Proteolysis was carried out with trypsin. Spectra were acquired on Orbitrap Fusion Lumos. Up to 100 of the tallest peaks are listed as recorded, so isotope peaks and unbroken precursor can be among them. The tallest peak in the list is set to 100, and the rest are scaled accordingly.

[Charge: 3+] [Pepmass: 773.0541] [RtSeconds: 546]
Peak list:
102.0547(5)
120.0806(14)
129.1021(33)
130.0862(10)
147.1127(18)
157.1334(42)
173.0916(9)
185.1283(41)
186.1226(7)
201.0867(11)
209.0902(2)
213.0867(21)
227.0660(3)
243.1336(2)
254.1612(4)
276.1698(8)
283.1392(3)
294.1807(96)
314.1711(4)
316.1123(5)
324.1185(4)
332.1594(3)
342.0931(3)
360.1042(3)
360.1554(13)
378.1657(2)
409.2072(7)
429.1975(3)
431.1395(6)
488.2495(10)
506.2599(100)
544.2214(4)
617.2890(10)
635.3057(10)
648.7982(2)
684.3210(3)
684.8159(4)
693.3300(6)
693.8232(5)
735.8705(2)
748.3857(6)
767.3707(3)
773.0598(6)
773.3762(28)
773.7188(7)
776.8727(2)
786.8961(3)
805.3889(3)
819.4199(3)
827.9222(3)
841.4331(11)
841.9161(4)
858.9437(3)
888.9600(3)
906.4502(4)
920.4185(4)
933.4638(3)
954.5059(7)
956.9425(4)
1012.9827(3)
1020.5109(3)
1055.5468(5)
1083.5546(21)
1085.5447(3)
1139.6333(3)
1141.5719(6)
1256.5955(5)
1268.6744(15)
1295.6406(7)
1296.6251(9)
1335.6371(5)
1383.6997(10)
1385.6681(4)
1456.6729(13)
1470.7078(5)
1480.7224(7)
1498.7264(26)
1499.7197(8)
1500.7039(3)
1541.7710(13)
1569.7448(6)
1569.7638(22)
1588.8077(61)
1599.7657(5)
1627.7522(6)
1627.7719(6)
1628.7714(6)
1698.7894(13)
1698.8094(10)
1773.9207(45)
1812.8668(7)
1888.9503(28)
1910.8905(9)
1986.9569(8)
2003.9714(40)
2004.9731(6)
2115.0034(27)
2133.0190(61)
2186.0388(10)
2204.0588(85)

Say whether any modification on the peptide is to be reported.
Negative.

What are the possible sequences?
  IAEDDGKPRPAFSNALEPDFK: 99%

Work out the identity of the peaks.
y4 (506.2599), y2 (294.1807), y20 (2204.0588), y14 (1588.8077), y19 (2133.0190), y16 (1773.9207), a2 (157.1334), b2 (185.1283), y18 (2003.9714), y1-H2O (129.1021), y17 (1888.9503), y19-H2O (2115.0034), b14 (1498.7264), b15 (1569.7638), internal-PD (213.0867), y1 (147.1127), imm. F (120.0806), internal-PDF (360.1554), a15 (1541.7710), internal-AE (201.0867), y1-NH3 (130.0862), y4-H2O (488.2495), y20-H2O (2186.0388), y5 (635.3057), y5-H2O (617.2890), internal-AE-CO (173.0916), y2-H2O (276.1698), y18-NH3 (1986.9569), b14 M+1 (1499.7197), internal-GK (186.1226), b14-H2O (1480.7224), y3 (409.2072), y18 M+1 (2004.9731), y6 (748.3857), internal-AEDD (431.1395), internal-AED (316.1123), imm. E (102.0547), b5 (544.2214), b17 2+ (906.4502), internal-PR (254.1612), b3 (314.1711), b4 (429.1975), y7 (819.4199), internal-EDD-H2O (342.0931), precursor-NH3 3+ (767.3707), internal-EDD (360.1042), y8 (933.4638), b15-NH3 2+ (776.8727), internal-LE (243.1336)